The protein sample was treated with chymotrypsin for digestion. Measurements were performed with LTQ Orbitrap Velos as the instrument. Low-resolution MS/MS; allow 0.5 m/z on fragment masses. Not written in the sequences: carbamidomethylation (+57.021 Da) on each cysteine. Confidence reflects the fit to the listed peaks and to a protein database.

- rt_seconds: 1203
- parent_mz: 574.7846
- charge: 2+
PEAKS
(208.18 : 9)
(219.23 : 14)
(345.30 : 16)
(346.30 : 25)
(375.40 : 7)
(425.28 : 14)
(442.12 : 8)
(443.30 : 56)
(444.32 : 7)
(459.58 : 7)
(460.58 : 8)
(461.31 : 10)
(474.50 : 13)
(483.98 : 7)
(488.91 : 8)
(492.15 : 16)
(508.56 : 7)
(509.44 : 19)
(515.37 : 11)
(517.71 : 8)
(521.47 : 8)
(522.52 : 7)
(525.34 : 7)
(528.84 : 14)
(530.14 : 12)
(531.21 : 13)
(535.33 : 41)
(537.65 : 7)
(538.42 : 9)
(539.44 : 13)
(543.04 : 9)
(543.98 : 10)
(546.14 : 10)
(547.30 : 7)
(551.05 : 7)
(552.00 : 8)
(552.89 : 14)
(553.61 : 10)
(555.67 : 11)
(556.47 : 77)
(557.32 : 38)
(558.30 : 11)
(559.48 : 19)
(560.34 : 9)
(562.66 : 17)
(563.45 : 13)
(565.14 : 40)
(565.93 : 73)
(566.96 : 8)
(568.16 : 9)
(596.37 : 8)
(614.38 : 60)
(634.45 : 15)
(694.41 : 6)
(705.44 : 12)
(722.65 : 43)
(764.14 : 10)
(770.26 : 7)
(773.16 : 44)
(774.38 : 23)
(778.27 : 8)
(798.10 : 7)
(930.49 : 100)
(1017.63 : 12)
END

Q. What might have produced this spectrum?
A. TAPSSAVCGVSL (99%)

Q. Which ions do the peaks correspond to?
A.
b10+ 930.49
p-H2O++ 565.93
b7+ 614.38
y5+ 535.33
y6+ 634.45
y2+ 219.23
y7+ 705.44
b11+ 1017.63
b6+ 515.37
b7-H2O+ 596.37
b5+ 444.32
y4+ 375.40

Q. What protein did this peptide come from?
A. Metalloproteinase inhibitor 2 (TIMP2, P16035), residues 91 to 102.

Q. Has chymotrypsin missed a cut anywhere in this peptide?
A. It has none.